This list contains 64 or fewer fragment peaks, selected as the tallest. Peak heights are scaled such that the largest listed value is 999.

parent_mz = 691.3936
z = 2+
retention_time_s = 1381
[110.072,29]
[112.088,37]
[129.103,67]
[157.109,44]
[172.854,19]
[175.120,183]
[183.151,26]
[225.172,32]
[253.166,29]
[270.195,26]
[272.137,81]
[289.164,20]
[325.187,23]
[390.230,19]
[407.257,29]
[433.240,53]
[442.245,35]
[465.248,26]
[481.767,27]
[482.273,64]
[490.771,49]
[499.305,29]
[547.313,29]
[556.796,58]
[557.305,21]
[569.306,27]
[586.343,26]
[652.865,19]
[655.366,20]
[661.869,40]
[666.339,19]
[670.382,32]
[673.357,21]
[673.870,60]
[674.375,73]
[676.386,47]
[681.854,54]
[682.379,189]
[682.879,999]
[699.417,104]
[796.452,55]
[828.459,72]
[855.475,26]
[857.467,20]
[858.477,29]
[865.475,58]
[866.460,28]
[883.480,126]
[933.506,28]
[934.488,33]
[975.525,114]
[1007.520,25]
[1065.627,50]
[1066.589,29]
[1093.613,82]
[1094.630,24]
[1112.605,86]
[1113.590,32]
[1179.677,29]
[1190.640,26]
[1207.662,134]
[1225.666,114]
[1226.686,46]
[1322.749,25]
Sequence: RLHFELSPINR
Match probability: 0.99
Chemical formula: C62H100N20O16
Precursor error: +7.3 ppm
Bonds covered: 10 of 10
Species: Nitratidesulfovibrio vulgaris
Neutral mass: 1380.773 Da
Order not fixed by the main ion series: none
Annotation: 110.072 -> immonium H, 112.088 -> immonium R-NH3, 157.109 -> y1-H2O, 175.120 -> y1, 253.166 -> b2-NH3, 270.195 -> b2, 272.137 -> y2-NH3, 289.164 -> y2, 325.187 -> internal PIN, 390.230 -> b3-NH3, 407.257 -> b3, 433.240 -> b7-H2O^2, 442.245 -> b7^2, 481.767 -> b8-H2O^2, 482.273 -> y4-NH3, 490.771 -> b8^2, 499.305 -> y4, 547.313 -> b9^2, 556.796 -> y9^2, 569.306 -> y5-NH3, 666.339 -> b5-NH3, 682.379 -> parent-H2O^2, 682.879 -> parent-NH3^2, 699.417 -> y6, 796.452 -> b6, 828.459 -> y7, 865.475 -> b7-H2O, 866.460 -> b7-NH3, 883.480 -> b7, 975.525 -> y8, 1065.627 -> a9, 1093.613 -> b9, 1112.605 -> y9, 1190.640 -> b10-NH3, 1207.662 -> b10, 1225.666 -> y10

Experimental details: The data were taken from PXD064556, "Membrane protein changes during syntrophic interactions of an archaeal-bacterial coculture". Organisms in this study: Nitratidesulfovibrio vulgaris str. Hildenborough and Methanococcus maripaludis S2. Sample conditions: material: whole cells; medium: CCMA medium, anaerobic, 37 °C; time: stationary phase. Digestion of the proteins employed trypsin. Instrument used: Orbitrap Exploris 480. Fragmentation used: HCD.